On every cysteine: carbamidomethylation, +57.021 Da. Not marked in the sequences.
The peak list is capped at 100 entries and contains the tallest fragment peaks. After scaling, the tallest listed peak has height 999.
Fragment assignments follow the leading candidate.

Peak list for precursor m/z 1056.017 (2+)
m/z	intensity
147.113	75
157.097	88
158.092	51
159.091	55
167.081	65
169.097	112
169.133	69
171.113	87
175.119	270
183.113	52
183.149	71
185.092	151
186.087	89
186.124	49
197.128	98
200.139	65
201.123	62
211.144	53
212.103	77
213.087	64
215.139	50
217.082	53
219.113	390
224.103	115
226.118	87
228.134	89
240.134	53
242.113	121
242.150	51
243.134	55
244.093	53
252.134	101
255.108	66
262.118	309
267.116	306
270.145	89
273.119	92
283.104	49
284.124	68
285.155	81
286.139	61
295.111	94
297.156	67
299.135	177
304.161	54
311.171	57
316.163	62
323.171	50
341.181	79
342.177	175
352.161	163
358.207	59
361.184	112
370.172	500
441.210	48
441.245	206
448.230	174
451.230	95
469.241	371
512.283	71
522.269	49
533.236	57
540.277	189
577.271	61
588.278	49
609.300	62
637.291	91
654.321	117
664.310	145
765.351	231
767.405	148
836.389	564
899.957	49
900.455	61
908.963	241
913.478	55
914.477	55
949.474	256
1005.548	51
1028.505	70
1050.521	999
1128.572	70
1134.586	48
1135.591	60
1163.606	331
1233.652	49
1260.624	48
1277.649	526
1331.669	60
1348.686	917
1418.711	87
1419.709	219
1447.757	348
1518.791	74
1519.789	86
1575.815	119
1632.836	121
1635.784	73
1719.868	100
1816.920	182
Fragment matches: y1 +R = 175.119 | y3 +SW = 448.230 | y4 +E = 577.271 | y5 +S = 664.310 | y6 +T = 765.351 | y7 +A = 836.389 | y8 +I = 949.474 | y9 +T = 1050.521 | y10 +I = 1163.606 | y11 +N = 1277.649 | y12 +A = 1348.686 | y13 +V = 1447.757 | y14 +A = 1518.791 | y15 +G = 1575.815 | y16 +G = 1632.836 | y17 +S = 1719.868 | y18 +P = 1816.920 | y18(2+) = 908.963 | b2 +YM = 295.111 | y1-NH3 = 158.092 | y11-NH3 = 1260.624 | y12-NH3 = 1331.669 | y18-H2O(2+) = 899.957 | y18-NH3(2+) = 900.455 | a2 = 267.116 | int(PS-CO) = 157.097 | int(PS-H2O) = 167.081 | int(AV) = 171.113 | int(PS) = 185.092 | int(AN) = 186.087 | int(IT-H2O) = 197.128 | int(NI-CO) = 200.139 | int(IT) = 215.139 | int(SE) = 217.082 | int(PSG-H2O) = 224.103 | int(NI) = 228.134 | int(PSG) = 242.113 | int(AVA) = 242.150 | int(SGGA) = 273.119 | int(VAN) = 285.155 | int(PSGG) = 299.135 | int(PSGGA) = 370.172 | int(PSGGAV) = 469.241 | immonium W = 159.091 | y14+i = 1519.789
Assignment: YMPSGGAVANITIATSESWR (prob. 0.99)
Modifications: none
Explained intensity: 64%
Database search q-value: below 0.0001
Protein match: Single-stranded DNA-binding protein (ssb, B6EM65)
Location: 23-42
Taxon: Aliivibrio salmonicida
Order not fixed by the main ion series: Y1-M2, S18-W19
Looks chimeric with: FNVIDTPGHVDFTVEVYR (2+, m/z 1054.52): b2 = 262.118 | b3 = 361.184 | y7 = 913.478 | y8 = 1028.505 | y12 = 1418.711

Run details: The sample was taken from Aliivibrio salmonicida LFI1238. Conditions of this sample: strain: LFI1238; medium: minimal medium with 1% beta-chitin as sole carbon source; time: mid-exponential phase. The protein sample was treated with trypsin for digestion. Acquisition: HCD on Q Exactive.